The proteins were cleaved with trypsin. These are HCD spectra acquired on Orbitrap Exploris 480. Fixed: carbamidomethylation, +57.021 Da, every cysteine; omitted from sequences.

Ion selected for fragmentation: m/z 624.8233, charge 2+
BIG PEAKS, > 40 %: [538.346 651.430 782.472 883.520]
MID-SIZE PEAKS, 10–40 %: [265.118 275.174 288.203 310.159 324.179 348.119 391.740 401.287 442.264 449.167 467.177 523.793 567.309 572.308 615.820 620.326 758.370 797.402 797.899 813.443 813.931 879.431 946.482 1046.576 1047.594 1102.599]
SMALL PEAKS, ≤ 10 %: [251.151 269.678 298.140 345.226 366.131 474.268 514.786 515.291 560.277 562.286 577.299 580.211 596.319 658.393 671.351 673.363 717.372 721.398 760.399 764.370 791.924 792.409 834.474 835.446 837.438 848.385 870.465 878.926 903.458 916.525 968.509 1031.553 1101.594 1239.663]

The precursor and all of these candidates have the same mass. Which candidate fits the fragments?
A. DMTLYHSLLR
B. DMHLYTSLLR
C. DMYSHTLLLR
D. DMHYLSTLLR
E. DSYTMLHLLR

E, namely DSYTMLHLLR. How many b and y ions match? 4 for A, 3 for B, 3 for C, 3 for D and 13 for E.

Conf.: 99%
Ion assignments: y7 at 883.52; y4 at 538.35; y6 at 782.47; y5 at 651.43; y7^2 at 442.26; y8^2 at 523.79; y3 at 401.29; y2 at 288.20; b4-H2O at 449.17; b3-H2O at 348.12; b4 at 467.18; y8 at 1046.58; parent-H2O^2 at 615.82; y6^2 at 391.74; y9^2 at 567.31; internal YT at 265.12; internal LH at 251.15; b5-H2O at 580.21; b3 at 366.13; y8-H2O^2+i at 515.29; y8-H2O^2 at 514.79